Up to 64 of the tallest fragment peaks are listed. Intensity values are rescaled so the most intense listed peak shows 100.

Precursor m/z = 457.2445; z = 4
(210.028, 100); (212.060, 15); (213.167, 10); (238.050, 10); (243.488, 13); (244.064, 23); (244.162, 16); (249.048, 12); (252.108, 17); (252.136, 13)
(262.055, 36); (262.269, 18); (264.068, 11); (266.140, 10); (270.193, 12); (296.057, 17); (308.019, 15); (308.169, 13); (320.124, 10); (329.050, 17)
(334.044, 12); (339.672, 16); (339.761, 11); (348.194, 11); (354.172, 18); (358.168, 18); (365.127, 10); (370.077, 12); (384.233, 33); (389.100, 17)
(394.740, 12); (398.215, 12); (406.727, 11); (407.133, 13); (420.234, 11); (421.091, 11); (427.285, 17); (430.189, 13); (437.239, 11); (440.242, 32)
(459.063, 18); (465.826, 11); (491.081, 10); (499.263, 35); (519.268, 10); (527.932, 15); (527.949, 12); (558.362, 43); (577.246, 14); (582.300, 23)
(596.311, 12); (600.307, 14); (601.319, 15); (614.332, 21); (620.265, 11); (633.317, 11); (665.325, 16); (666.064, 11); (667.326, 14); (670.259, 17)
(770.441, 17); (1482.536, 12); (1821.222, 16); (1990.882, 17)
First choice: RINDTPELVNLYHNK (prob. 0.90)
Mods: none | Molecular formula: C80H128N24O25 | Cleavages seen: 5 of 14 | Species: Saccharomyces cerevisiae | Measured neutral mass: 1824.949 Da | Stretches of unproven order: R1-I2, P6-Y12, H13-K15
Peak labels: 398.215 -> y3; 270.193 -> b2; 384.233 -> b3; 499.263 -> b4; 600.307 -> b5; 582.300 -> b5-H2O

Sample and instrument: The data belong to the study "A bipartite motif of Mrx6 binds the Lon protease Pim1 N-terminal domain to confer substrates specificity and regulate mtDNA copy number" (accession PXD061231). Source species: Saccharomyces cerevisiae. Sample details: material: mitochondria. The digesting enzyme was trypsin. Data acquired on impact II. The peak lists were processed by MaxQuant, which moves fragments of known charge to their 1+ m/z.